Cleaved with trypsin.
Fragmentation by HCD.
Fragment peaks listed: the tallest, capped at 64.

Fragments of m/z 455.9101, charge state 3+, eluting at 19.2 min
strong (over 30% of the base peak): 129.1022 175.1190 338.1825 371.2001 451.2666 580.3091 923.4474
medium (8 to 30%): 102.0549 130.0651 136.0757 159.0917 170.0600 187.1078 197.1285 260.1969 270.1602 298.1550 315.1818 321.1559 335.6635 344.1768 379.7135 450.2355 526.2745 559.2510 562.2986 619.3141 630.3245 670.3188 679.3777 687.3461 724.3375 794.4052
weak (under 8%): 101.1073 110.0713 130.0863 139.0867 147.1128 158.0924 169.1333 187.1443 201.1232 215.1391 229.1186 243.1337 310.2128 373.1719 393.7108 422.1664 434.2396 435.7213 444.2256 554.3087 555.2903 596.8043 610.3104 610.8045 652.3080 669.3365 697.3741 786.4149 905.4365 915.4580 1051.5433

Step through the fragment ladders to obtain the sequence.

Neutral mass 1364.708 Da (precursor m/z 455.9101, 3+).

Start at 19.018 (water plus a proton) and follow the y series from the C-terminus:
y1 175.1190: +156.1012 = R
y2 338.1825: +163.0635 = Y
y3 451.2666: +113.0841 = L/I
y4 580.3091: +129.0425 = E
y5 679.3777: +99.0686 = V
y6 794.4052: +115.0275 = D
y7 923.4474: +129.0422 = E
y8 1051.5433: +128.0959 = K
Beyond the last y ion, up to the whole peptide (MH+): 314.17 = possibly K + W (order not shown)

The b ions, taken from the N-terminus, build up from a proton (1.007):
b2 315.1818: +314.1745 = possibly K + W (order not shown)
b? 687.3461: +372.1643 = maybe W + W
b? 786.4149: +99.0688 = V
b? 915.4580: +129.0431 = E
Interval from the last b ion to the full peptide (MH+ less H2O): 432.25 = an unresolved gap

Partial sequence: <314.1745>KEDVELYR. L stands for leucine or isoleucine, which have the same mass.

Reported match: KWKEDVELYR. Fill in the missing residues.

The gap of 314.1745 is KW, calculated 314.174.
Its calculated mass is 1364.709 Da, and the precursor gives 1364.708.

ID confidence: 0.99
Peak identities: {"y4": 580.3091, "y3": 451.2666, "y2": 338.1825, "y1": 175.1190, "y7": 923.4474, "y5": 679.3777, "b2-NH3": 298.1550, "imm. E": 102.0549, "b5-NH3^2": 335.6635, "imm. W": 159.0917, "y4-H2O": 562.2986, "imm. Y": 136.0757, "y6": 794.4052, "b5^2": 344.1768, "precursor-NH3^3": 450.2355, "y2-NH3": 321.1559, "b5": 687.3461, "b2": 315.1818, "y8^2": 526.2745, "int. WKED": 559.2510, "b5-NH3": 670.3188, "y9^2": 619.3141, "y7-H2O": 905.4365, "y8": 1051.5433, "b5-H2O": 669.3365, "int. WKE": 444.2256, "int. KED": 373.1719, "int. EL-CO": 215.1391, "b2^2": 158.0924, "b6": 786.4149, "b4-NH3": 555.2903, "y9-H2O^2": 610.3104, "a1": 101.1073, "b4-H2O": 554.3087, "int. VE-CO": 201.1232, "y9-NH3^2": 610.8045, "int. VE": 229.1186, "b6^2": 393.7108, "int. EL": 243.1337, "y3-NH3": 434.2396, "b7": 915.4580}